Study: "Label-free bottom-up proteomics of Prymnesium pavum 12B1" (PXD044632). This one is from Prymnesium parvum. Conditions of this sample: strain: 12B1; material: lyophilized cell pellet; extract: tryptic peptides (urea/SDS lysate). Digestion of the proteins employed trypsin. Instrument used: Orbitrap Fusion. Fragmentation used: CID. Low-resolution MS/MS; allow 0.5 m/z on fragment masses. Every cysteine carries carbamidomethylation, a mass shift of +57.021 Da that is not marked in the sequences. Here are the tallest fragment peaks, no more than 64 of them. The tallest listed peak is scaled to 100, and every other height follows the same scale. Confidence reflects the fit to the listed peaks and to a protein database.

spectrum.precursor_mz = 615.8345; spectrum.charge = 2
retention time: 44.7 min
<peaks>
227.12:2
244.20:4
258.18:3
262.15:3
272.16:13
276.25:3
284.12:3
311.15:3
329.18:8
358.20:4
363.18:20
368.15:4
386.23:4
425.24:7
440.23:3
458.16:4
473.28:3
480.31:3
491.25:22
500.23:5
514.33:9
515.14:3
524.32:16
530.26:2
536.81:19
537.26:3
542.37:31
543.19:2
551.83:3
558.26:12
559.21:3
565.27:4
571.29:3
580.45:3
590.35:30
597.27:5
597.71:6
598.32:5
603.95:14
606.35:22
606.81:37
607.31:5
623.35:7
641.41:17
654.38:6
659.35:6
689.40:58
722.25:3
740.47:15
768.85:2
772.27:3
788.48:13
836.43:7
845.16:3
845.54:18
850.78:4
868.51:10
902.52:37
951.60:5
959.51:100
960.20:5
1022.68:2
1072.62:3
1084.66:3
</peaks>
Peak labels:
| m/z | ion |
|---|---|
| 276.25 | y2 +EK |
| 363.18 | y3 +S |
| 491.25 | y4 +Q |
| 590.35 | y5 +V |
| 689.40 | y6 +V |
| 788.48 | y7 +V |
| 845.54 | y8 +G |
| 902.52 | y9 +G |
| 959.51 | y10 +G |
| 480.31 | y10++ |
| 1072.62 | y11 +I |
| 536.81 | y11++ |
| 272.16 | b3 +TGI |
| 329.18 | b4 +G |
| 386.23 | b5 +G |
| 542.37 | b7 +GV |
| 641.41 | b8 +V |
| 740.47 | b9 +V |
| 868.51 | b10 +Q |
| 1084.66 | b12 +SE |
| 258.18 | y2-H2O |
| 473.28 | y4-H2O |
| 311.15 | b4-H2O |
| 368.15 | b5-H2O |
| 425.24 | b6-H2O |
| 524.32 | b7-H2O |
| 623.35 | b8-H2O |
| 244.20 | a3 |
| 358.20 | a5 |
| 514.33 | a7 |
| 606.81 | prec-H2O++ |
| 543.19 | b7 iso1 |
Top hit: TGIGGGVVVQSEK (prob. 99%)
PTMs: none
Precursor mass error: -5.8 ppm
Share of listed intensity explained: 77%
Bond coverage: 11 of 12
Source protein: Enkurin domain-containing protein (AB1Y20_005876, A0AB34J0T0)
Species: Prymnesium parvum
Neutral mass: 1229.654 Da